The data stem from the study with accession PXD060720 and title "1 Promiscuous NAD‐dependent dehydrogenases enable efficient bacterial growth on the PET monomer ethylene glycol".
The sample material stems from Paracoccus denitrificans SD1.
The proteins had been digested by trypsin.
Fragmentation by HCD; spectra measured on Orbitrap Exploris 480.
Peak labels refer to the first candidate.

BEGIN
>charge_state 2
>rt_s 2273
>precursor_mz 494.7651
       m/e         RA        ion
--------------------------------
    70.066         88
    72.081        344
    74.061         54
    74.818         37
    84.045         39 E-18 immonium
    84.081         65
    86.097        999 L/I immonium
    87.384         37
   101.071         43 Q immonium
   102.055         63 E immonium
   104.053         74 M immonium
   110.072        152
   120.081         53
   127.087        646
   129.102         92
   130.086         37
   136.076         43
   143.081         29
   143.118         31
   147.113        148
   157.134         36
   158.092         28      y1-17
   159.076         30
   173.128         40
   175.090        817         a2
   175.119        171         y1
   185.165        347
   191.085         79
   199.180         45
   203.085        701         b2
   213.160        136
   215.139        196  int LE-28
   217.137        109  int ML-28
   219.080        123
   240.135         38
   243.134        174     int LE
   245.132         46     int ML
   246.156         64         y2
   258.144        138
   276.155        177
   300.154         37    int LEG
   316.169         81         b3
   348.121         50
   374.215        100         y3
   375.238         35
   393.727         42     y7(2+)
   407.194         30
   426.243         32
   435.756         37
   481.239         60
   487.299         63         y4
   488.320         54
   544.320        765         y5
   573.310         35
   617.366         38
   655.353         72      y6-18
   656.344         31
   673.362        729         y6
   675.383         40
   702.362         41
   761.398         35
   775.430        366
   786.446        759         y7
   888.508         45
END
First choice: AMLEGLQAR
Posterior probability: 0.99
PTMs: none
Calculated monoisotopic mass: 987.5172 Da
Explained intensity: 61%
Bond coverage: 7 of 8
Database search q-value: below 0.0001
Measured neutral mass: 987.516 Da
Stretches of unproven order: A1-M2